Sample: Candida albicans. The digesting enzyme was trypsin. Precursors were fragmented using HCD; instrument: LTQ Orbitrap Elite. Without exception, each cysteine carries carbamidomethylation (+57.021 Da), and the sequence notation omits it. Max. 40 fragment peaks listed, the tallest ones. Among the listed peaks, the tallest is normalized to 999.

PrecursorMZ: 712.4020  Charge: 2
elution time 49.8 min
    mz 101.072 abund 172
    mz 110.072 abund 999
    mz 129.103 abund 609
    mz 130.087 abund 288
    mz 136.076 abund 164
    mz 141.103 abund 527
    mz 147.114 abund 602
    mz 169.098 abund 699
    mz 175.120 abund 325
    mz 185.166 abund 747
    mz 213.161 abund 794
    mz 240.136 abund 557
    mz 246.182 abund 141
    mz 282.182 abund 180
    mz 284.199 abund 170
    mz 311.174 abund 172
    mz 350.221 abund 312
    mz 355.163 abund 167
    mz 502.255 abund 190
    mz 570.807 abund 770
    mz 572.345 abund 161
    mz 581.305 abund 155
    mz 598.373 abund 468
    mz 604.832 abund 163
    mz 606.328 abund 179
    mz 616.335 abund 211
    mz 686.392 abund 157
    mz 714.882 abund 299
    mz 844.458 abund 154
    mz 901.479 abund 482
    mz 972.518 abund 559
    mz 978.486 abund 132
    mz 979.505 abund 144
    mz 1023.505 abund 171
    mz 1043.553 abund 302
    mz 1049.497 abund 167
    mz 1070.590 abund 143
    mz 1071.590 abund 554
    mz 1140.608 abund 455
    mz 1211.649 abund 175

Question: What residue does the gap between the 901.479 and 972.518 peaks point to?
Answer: The interval measures 71.039 and matches alanine (A), residue mass 71.037.

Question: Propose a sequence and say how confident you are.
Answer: VIAPAAGSANGPASIK, probability 0.99

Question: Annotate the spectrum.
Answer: 213.161 b2; 570.807 y13++; 185.166 a2; 169.098 internal AP; 129.103 y1-H2O; 147.114 y1; 972.518 y11; 240.136 internal APA; 141.103 internal AP-CO; 901.479 y10; 1140.608 y13; 1043.553 y12; 130.087 y1-NH3; 282.182 internal IAP; 606.328 y14++; 1211.649 y14; 311.174 internal APAA; 284.199 b3; 572.345 y6; 686.392 y7; 844.458 y9

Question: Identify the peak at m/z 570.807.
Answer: The ion at m/z 570.807 is y13++, corresponding to the last 13 residues (PAAGSANGPASIK), charge 2+.

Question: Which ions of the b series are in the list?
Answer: b2 and b3.